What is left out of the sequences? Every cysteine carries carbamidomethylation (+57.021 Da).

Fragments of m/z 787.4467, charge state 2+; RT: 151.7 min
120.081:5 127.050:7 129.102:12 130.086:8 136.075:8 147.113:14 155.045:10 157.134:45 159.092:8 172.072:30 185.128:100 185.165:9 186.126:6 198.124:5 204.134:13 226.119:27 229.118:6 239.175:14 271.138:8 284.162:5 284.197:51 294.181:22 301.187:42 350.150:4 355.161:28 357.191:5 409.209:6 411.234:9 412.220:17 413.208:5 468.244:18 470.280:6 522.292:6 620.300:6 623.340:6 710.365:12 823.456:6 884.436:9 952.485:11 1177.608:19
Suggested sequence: ALVLPQELSTLDFK
Probability correct: 99%
PTMs: none
Theoretical neutral mass: 1572.8763 Da
Precursor mass error: +1.6 ppm
Intensity explained: 63%
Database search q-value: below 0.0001
Organism: Proteus mirabilis
Precursor neutral mass: 1572.879 Da
Stretches of unproven order: A1-L2, P5-E7
Fragment annotation: y1 at 147.113; y2 at 294.181; y3 at 409.209; y4 at 522.292; y5 at 623.340; y6 at 710.365; y7 at 823.456; y10 at 1177.608; b2 at 185.128; b3 at 284.197; y1-H2O at 129.102; y1-NH3 at 130.086; y8-NH3²⁺ at 468.244; a2 at 157.134; internal PQ-CO at 198.124; internal PQ at 226.119; internal LD at 229.118; internal PQE at 355.161; immonium F at 120.081

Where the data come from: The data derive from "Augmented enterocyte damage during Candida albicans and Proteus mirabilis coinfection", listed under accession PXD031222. The study's record names Candida albicans and Proteus mirabilis HI4320. The sample: strain: HI4320; medium: KBM cell culture medium; treatment: none (unconditioned medium); time: 5 h. The protein sample was treated with trypsin for digestion. Data were collected on Q Exactive HF.